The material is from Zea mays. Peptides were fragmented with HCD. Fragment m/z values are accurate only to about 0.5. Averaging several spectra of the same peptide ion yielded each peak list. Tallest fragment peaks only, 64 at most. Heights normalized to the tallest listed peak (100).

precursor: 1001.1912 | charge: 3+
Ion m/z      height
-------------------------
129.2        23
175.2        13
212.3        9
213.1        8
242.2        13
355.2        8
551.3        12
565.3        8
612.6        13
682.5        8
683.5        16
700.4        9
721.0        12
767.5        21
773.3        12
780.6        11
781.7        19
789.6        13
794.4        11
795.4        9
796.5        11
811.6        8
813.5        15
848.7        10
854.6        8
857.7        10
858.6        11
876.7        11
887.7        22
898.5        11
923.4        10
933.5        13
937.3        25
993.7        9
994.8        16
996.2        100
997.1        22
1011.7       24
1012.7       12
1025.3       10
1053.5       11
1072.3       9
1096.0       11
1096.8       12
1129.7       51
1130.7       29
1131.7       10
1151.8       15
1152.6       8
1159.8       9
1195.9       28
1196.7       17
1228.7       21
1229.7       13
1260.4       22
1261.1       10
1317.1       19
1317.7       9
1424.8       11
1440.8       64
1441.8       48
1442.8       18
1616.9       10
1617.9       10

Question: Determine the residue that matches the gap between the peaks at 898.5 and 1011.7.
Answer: Observed 113.2, residue mass 113.1, matched to leucine or isoleucine (L/I).

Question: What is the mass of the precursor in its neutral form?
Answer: The m/z less the proton mass (1.00728), all multiplied by 3, is 3000.552 Da.

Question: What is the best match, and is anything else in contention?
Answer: KLQLEAQSIPNTTHPDVPVGGEESSVLR
Estimated confidence: secure

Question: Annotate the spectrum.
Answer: {"996.2": "y19 2+", "1440.8": "y14", "1129.7": "y11", "1441.8": "y14 isotope", "1130.7": "y11 isotope", "1195.9": "y23 2+", "937.3": "b17 2+", "1011.7": "b9", "1260.4": "y24 2+", "887.7": "b16 2+", "1228.7": "y12", "781.7": "b14 2+", "1317.1": "y25 2+", "683.5": "b6", "242.2": "b2", "1229.7": "y12 isotope", "933.5": "y9", "789.6": "y15 2+", "175.2": "y1", "1012.7": "b9 isotope", "721.0": "y14 2+", "1096.0": "y21 2+", "858.6": "y8-H2O", "1424.8": "b13", "898.5": "b8", "780.6": "y15-H2O 2+", "993.7": "b9-H2O", "565.3": "y11 2+", "811.6": "b7"}

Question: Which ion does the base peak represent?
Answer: The signal at m/z 996.2 is annotated y19 2+: the last 19 residues (PNTTHPDVPVGGEESSVLR), charge 2+.